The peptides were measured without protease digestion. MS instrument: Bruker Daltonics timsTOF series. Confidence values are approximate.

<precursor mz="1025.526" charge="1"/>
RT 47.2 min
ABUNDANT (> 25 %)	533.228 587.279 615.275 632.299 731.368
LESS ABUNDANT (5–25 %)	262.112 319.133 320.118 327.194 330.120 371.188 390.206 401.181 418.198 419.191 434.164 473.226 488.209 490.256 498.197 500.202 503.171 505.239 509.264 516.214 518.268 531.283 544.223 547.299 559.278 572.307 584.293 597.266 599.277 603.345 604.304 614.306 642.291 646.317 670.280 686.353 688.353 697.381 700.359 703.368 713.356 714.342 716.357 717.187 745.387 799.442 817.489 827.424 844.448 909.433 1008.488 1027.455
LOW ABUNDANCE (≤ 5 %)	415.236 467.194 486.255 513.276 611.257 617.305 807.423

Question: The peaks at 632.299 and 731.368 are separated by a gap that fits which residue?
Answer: The two peaks differ by 99.069; this matches valine (V), residue mass 99.068.

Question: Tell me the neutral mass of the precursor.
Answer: 1024.519 Da, which is the difference m/z − 1.00728 multiplied by 1.

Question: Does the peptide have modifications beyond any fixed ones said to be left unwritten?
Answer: No, there is none to report.

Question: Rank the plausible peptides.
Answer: VVDGFNVLY
Confidence: 0.99
Other possibilities: none close

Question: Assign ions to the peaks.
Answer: 319.133 is internal GFN, 320.118 is internal DGF, 371.188 is b4, 419.191 is internal VDGF, 434.164 is internal DGFN, 490.256 is y4-H2O, 518.268 is b5, 604.304 is a6, 614.306 is b6-H2O, 615.275 is b6-NH3, 632.299 is b6, 703.368 is a7, 713.356 is b7-H2O, 714.342 is b7-NH3, 731.368 is b7, 827.424 is b8-NH3, 844.448 is b8, 909.433 is y8-NH3, 1008.488 is precursor-NH3

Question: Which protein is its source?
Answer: Pyridoxal-dependent decarboxylase domain-containing protein 1 (PDXDC1, Q6P996), residues 162 to 170.

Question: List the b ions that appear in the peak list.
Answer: b4, b5, b6, b7 and b8.